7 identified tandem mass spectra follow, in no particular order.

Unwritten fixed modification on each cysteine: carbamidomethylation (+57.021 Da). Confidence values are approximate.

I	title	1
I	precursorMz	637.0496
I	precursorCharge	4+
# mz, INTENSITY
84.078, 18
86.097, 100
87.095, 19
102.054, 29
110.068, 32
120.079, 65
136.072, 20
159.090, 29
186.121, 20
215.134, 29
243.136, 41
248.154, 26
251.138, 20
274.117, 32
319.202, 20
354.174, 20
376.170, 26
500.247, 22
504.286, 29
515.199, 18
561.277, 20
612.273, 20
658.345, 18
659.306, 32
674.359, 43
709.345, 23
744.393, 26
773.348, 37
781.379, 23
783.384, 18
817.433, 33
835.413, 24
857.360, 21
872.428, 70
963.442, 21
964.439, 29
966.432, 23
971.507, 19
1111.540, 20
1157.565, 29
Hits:
1) LEVSDDLENVCNWVVDTCLHK - 90%
Intensity explained: 35%
From protein: Protein phosphatase 1B (PPM1B, O75688)
Protein's organism: Homo sapiens
Measured neutral mass: 2544.169 Da
Order not shown by the fragments: L1-E2, V3-N12, T17-K21
Annotated peaks:
mz,ion
658.345,y5
773.348,y6
872.428,y7
971.507,y8
1157.565,y9
243.136,b2
86.097,imm(L/I)
102.054,imm(E)
110.068,imm(H)
159.090,imm(W)

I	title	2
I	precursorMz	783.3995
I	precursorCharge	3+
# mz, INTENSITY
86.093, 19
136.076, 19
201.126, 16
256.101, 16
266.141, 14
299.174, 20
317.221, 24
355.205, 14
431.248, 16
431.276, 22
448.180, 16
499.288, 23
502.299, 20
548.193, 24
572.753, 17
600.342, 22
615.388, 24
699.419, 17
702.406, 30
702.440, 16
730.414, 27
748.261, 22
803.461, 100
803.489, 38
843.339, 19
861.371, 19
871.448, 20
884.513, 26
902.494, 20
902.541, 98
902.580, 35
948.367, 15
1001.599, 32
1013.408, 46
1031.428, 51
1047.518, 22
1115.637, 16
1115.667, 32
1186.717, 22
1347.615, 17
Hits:
1) AESCQGDLSTLANVVTSLANLGK - 90%
Intensity explained: 47%
From protein: Nuclear receptor subfamily 2 group C member 1 (NR2C1, P13056)
Protein's organism: Homo sapiens
Measured neutral mass: 2347.177 Da
Order not shown by the fragments: A1-D7, L8-S9, T10-A12, A19-N20, L21-K23
Annotated peaks:
mz,ion
317.221,y3
502.299,y5
615.388,y6
702.406,y7
803.461,y8
902.541,y9
1001.599,y10
1115.637,y11
748.261,b7
948.367,b9
884.513,y9-H2O
843.339,b8-H2O
1031.428,b10-H2O
299.174,LAN internal

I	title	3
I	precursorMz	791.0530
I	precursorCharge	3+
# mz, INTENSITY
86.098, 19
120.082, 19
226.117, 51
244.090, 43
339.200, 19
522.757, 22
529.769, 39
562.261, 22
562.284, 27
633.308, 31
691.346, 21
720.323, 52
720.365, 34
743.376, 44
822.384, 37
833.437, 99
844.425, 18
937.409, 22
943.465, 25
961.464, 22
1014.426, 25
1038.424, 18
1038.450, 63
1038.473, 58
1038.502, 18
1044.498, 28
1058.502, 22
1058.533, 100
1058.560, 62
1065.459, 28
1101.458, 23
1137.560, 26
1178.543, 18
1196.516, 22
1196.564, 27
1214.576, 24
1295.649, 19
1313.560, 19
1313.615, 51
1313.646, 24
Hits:
1) ENFCNIHVSLVPQLSATGEQK - 90%
Intensity explained: 42%
From protein: CTP synthase 2 (CTPS2, Q9NRF8)
Protein's organism: Homo sapiens
Measured neutral mass: 2370.137 Da
Order not shown by the fragments: E1-N2, F3-V8, P12-Q13, T17-K21
Annotated peaks:
mz,ion
562.284,y5
633.308,y6
720.365,y7
833.437,y8
1058.560,y10
529.769,y10++
244.090,b2
1014.426,b8
1101.458,b9
1214.576,b10
1313.615,b11
943.465,y9-H2O
1196.564,b10-H2O
339.200,PQL internal
86.098,imm(L/I)
120.082,imm(F)

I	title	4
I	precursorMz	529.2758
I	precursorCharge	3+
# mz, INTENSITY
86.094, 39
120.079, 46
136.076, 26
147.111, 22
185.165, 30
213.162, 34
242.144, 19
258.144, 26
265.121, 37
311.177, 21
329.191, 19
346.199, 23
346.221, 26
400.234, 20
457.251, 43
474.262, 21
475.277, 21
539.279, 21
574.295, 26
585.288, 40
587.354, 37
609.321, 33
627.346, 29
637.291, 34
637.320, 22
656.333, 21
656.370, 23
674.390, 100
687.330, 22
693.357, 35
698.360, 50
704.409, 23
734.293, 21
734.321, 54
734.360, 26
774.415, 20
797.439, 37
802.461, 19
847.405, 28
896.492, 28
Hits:
1) VLYTCFQSIQAQK - 95%
Intensity explained: 38%
From protein: Lys-63-specific deubiquitinase BRCC36 (BRCC3, P46736)
Protein's organism: Homo sapiens
Measured neutral mass: 1584.806 Da
Order not shown by the fragments: V1-L2, Y3-C5, F6-Q7, Q10-Q12
Annotated peaks:
mz,ion
147.111,y1
474.262,y4
587.354,y5
674.390,y6
687.330,y11++
213.162,b2
637.291,b5
258.144,y2-NH3
656.370,y6-H2O
185.165,a2
86.094,imm(L/I)
120.079,imm(F)
136.076,imm(Y)

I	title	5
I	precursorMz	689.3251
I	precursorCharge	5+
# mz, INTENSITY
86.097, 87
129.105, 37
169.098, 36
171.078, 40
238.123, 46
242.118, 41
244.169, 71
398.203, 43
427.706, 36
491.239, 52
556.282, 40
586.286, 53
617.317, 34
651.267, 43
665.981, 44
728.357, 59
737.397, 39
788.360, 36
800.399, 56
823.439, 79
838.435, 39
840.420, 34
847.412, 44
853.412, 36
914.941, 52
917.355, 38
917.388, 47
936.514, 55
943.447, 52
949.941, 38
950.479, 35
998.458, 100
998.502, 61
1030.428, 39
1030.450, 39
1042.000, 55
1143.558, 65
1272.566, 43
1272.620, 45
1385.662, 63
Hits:
1) STAPSAAASASASAAASSPAGGGAEALELLEHCGVCR - 90%
Intensity explained: 46%
From protein: Transcription intermediary factor 1-beta (TRIM28, Q13263)
Protein's organism: Homo sapiens
Measured neutral mass: 3441.589 Da
Order not shown by the fragments: S1-A7, A8-S17, A20-A26, E31-H32, G34-R37
Annotated peaks:
mz,ion
491.239,y4
651.267,y5
917.388,y7
1030.450,y8
1143.558,y9
1272.566,y10
1385.662,y11
949.941,y18++
998.458,y19++
665.981,y19+++
1042.000,y20++
586.286,b7
171.078,b2-H2O
242.118,b3-H2O
169.098,AP internal
398.203,PSAAA internal
86.097,imm(L/I)

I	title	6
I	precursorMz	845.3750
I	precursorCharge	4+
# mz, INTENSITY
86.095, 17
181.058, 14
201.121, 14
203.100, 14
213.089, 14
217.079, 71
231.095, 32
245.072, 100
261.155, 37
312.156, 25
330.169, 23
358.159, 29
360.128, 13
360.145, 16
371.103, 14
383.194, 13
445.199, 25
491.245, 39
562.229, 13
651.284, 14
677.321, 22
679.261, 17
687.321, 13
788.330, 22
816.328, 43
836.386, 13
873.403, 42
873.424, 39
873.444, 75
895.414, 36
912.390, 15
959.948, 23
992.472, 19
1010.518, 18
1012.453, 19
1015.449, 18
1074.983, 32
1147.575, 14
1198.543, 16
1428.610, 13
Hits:
1) DELTDLDQSNVTEETPEGEEHHPVADTENK - 90%
Intensity explained: 50%
From protein: Isoform 3 of SERPINE1 mRNA-binding protein 1 (SERBP1, Q8NC51-3)
Protein's organism: Homo sapiens
Measured neutral mass: 3377.471 Da
Order not shown by the fragments: D1-E2, T4-L6, D7-V11, T12-E14, T15-E20, P23-V24, A25-D26, T27-E28, N29-K30
Annotated peaks:
mz,ion
261.155,y2
491.245,y4
677.321,y6
873.424,y8
383.194,y10+++
895.414,y16++
1074.983,y19++
245.072,b2
358.159,b3
687.321,b6
992.472,y9-H2O
1015.449,y18-H2O++
912.390,b8-H2O
217.079,a2
330.169,a3
86.095,imm(L/I)

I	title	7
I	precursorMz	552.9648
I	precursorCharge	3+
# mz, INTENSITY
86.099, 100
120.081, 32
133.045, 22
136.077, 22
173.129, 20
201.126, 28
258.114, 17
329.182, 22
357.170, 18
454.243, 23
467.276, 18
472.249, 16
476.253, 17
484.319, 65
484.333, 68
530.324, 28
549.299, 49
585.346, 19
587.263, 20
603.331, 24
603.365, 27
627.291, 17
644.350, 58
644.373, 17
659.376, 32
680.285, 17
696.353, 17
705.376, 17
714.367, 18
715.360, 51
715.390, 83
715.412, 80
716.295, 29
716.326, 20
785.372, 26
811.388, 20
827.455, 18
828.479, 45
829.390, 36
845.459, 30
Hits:
1) TEDAGLELLACPVLR - 90%
Intensity explained: 29%
From protein: Transmembrane and coiled-coil domain-containing protein 6 (TMCO6, Q96DC7)
Protein's organism: Homo sapiens
Measured neutral mass: 1655.873 Da
Order not shown by the fragments: T1-L6, P12-R15
Annotated peaks:
mz,ion
484.319,y4
644.350,y5
715.390,y6
828.479,y7
587.263,b6
716.295,b7
829.390,b8
705.376,y13-NH3++
811.388,b8-H2O

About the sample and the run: Taxon: Homo sapiens. Shotgun proteome profiling of a human induced pluripotent stem cell line using a long monolithic silica C18 column without prefractionation. Replicate injections were measured to build a protein database; no experimental comparison is designed. Peptides were generated by digestion with trypsin. Mass spectrometer: TripleTOF 5600.